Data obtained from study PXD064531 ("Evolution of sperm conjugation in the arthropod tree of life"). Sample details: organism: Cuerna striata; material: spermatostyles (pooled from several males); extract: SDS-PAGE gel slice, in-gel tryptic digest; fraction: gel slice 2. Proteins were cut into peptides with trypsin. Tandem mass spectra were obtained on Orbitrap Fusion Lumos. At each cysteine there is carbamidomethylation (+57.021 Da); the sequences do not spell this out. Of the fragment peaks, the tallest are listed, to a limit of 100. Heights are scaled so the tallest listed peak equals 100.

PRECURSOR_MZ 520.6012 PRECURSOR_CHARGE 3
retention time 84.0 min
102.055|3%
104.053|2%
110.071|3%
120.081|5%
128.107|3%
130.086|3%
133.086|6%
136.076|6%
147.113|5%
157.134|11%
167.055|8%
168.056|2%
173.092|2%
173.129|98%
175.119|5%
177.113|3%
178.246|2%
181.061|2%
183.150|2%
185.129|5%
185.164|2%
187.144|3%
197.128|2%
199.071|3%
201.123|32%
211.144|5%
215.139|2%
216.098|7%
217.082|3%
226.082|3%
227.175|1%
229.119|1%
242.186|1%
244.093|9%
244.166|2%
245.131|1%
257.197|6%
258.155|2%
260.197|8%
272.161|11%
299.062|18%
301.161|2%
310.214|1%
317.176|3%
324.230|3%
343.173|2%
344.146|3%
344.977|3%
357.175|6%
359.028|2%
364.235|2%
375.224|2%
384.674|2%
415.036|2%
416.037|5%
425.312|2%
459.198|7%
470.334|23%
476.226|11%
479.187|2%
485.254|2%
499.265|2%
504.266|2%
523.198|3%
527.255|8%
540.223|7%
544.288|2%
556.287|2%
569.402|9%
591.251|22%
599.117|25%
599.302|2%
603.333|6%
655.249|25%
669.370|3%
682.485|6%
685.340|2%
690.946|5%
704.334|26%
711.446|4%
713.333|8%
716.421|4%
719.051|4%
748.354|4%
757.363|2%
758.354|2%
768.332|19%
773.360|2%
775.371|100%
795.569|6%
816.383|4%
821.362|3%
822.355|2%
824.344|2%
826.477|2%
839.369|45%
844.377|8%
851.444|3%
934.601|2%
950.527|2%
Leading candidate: SGRPEWMIVEDLK (90%)
Modified residues: none; Theoretical neutral mass: 1558.7814 Da; Mass error: +0.3 ppm; Share of listed intensity explained: 10%; Bond coverage: 9 of 12; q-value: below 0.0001; Neutral mass: 1558.782 Da
Identified fragments: 102.06 = immonium E, 104.05 = immonium M, 130.09 = y1-NH3, 147.11 = y1, 242.19 = y2-H2O, 260.20 = y2, 301.16 = b3, 357.18 = b6++, 375.22 = y3, 499.27 = a5, 504.27 = y4, 527.26 = b5, 603.33 = y5, 685.34 = a6, 713.33 = b6, 716.42 = y6, 816.38 = a7, 844.38 = b7
Probable second peptide in the scan: NELIVPLIK/2 at m/z 519.83, with 244.09 = b2, 470.33 = y4, 569.40 = y5, 682.49 = y6, 795.57 = y7